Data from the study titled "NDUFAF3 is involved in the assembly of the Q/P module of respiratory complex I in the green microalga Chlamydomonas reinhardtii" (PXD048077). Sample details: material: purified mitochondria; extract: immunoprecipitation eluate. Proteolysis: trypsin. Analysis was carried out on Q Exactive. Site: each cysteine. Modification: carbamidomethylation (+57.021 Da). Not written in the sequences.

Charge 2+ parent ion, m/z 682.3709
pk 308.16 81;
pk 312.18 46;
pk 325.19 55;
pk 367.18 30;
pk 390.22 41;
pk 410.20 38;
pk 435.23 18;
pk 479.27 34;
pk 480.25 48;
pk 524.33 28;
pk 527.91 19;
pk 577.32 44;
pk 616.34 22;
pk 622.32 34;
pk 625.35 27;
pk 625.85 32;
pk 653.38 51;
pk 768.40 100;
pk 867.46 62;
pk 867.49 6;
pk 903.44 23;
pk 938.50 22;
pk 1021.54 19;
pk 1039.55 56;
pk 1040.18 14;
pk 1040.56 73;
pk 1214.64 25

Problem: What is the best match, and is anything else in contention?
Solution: NPLTAVN[Deamidated]EVLHR
Est. probability: 99%

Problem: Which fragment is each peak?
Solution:
  308.16 b3-NH3
  312.18 y2
  325.19 b3
  479.27 b5-H2O
  480.25 b5-NH3
  524.33 y4
  616.34 y11-H2O++
  625.35 y11++
  625.85 y11++ 13C
  653.38 y5
  768.40 y6
  867.46 y7
  938.50 y8
  1021.54 y9-H2O
  1039.55 y9

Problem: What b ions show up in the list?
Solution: b3.

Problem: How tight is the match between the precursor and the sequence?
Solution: The mass error is +1.2 ppm, as the calculated m/z is 682.3701.